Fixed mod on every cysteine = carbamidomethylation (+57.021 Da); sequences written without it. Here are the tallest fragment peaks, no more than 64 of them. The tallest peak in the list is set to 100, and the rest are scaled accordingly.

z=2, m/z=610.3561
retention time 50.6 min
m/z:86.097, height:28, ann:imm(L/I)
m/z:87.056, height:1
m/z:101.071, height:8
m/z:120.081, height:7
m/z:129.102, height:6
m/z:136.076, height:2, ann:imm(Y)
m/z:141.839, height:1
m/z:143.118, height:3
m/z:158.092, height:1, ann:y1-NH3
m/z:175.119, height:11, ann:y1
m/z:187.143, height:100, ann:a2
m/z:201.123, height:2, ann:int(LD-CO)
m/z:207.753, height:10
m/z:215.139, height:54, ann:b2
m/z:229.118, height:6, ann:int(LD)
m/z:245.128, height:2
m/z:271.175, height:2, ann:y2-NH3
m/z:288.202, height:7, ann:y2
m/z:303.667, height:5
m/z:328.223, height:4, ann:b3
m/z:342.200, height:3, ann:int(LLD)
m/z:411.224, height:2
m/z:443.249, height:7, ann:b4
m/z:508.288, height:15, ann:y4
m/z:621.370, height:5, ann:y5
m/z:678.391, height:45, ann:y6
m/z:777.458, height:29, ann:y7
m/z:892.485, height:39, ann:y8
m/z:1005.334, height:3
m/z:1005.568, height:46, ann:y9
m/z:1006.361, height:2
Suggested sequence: TLLDVGLGYIR
Confidence: secure, 99%
Modifications: none | Molecular formula: C56H94N14O16 | Explained intensity: 89% | Residues whose order the peaks leave open: T1-L2, G8-Y9

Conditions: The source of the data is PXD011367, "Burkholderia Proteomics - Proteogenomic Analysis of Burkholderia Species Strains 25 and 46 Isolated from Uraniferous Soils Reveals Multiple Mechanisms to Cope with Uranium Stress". Species of origin: Burkholderia sp. H5.7(2011). Conditions of this sample: strain: SRS-46; genome: SAMN08567954; material: cells; treatment: untreated (no uranium); dose: 0 µM uranium; time: 1 day; medium: 4 M medium with 0.04% yeast extract. Protein digestion was performed with trypsin. Run on Q Exactive.